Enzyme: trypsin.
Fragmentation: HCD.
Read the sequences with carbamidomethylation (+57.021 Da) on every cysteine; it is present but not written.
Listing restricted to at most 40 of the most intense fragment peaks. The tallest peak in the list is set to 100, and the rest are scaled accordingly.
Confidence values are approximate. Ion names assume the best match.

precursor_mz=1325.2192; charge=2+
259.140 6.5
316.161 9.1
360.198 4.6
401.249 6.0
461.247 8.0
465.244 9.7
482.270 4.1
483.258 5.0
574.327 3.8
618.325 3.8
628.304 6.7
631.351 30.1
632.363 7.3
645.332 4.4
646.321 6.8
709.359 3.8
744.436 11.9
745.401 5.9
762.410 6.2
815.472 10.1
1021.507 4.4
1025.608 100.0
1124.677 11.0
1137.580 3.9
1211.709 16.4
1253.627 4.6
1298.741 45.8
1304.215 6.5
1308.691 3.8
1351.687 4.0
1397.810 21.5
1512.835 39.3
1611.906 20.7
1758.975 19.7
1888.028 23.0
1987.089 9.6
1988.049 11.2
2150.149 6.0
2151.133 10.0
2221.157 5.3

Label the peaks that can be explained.
y10 = 1025.608; y13 = 1298.741; y15 = 1512.835; y6 = 631.351; y18 = 1888.028; y14 = 1397.810; y16 = 1611.906; y17 = 1758.975; y12 = 1211.709; y7 = 744.436; y11 = 1124.677; y8 = 815.472; y19 = 1987.089; b3 = 316.161; y4 = 461.247; b6-NH3 = 646.321; b2 = 259.140; b7 = 762.410; y20 = 2150.149; b5-NH3 = 483.258; y3 = 360.198; b9-NH3 = 1021.507; b6-H2O = 645.332; b5-H2O = 482.270; b12 = 1351.687; y5 = 574.327

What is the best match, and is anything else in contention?
(+43.01)-SKGIAYVEFVDVSSVPLAIGLTGQR, probability 0.98

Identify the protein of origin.
RNA-binding protein 39 (RBM39, Q14498), residues 193 to 217.

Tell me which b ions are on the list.
b2, b3, b7 and b12.